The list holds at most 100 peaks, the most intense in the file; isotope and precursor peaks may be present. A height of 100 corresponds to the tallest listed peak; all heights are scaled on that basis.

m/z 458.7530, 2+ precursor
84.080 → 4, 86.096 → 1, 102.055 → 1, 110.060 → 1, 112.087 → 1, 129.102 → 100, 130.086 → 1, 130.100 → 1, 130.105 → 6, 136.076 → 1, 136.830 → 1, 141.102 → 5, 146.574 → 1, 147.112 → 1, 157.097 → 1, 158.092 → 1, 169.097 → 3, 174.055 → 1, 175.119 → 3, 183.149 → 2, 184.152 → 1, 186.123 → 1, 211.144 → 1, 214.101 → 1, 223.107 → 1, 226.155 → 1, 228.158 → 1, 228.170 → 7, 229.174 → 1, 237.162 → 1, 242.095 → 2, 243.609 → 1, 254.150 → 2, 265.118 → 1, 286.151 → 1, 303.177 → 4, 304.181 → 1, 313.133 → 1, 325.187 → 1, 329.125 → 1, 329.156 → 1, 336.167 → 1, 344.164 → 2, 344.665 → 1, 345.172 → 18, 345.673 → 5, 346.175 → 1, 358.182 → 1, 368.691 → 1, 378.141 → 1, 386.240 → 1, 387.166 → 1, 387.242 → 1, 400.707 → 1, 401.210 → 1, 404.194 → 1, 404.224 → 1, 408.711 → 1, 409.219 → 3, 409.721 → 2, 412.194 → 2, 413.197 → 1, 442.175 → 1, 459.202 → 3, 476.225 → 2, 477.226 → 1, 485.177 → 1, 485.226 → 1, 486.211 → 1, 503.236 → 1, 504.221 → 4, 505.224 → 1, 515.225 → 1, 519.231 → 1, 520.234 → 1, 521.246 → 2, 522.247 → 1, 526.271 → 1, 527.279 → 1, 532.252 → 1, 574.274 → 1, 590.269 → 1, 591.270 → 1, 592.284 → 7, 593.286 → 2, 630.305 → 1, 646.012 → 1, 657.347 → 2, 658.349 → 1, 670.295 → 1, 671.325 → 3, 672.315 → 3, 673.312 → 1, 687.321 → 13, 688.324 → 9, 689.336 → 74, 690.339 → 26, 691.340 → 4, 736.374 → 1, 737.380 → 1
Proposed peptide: VKPAW[Dioxidation]QR
Conf.: 90%
Could also be: nothing close
Modifications: dioxidation on W5
Chemical formula: C41H65N13O11
Monoisotopic mass: 915.4926 Da
Error: -1.3 ppm
Intensity explained: 52%
Backbone bonds with an ion: 6 of 6
Observed mass: 915.491 Da
Residues whose order the peaks leave open: none
Fragment assignments:
mz,ion
689.336,y5
690.339,y5 M+1
345.172,y5(2+)
228.170,b2
592.284,y4
345.673,y5(2+) M+1
141.102,int. PA-28
84.080,Imm-K-17
504.221,y3-17
303.177,y2
691.340,y5 M+2
175.119,y1
169.097,int. PA
409.219,y6(2+)
672.315,y5-17
521.246,y3
593.286,y4 M+1
409.721,y6(2+) M+1
503.236,y3-18
211.144,b2-17
515.225,int. PAW[Dioxidation]Q
387.166,int. PAW[Dioxidation]
286.151,y2-17
505.224,y3-17 M+1
673.312,y5-17 M+1
574.274,y4-18
346.175,y5(2+) M+2
400.707,y6-17(2+)
229.174,b2 M+1
522.247,y3 M+1
158.092,y1-17
304.181,y2 M+1
112.087,Imm-R-17
401.210,y6-17(2+) M+1
226.155,int. KP

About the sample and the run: Material from Prevotella intermedia ATCC 25611 = DSM 20706 was analysed. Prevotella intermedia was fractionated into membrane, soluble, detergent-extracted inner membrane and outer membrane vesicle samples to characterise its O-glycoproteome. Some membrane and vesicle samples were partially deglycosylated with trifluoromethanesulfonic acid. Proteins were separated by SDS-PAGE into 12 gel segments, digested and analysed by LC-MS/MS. The sample: strain: ATCC 25611. Digestion protease: trypsin. Instrument | Orbitrap Fusion Lumos.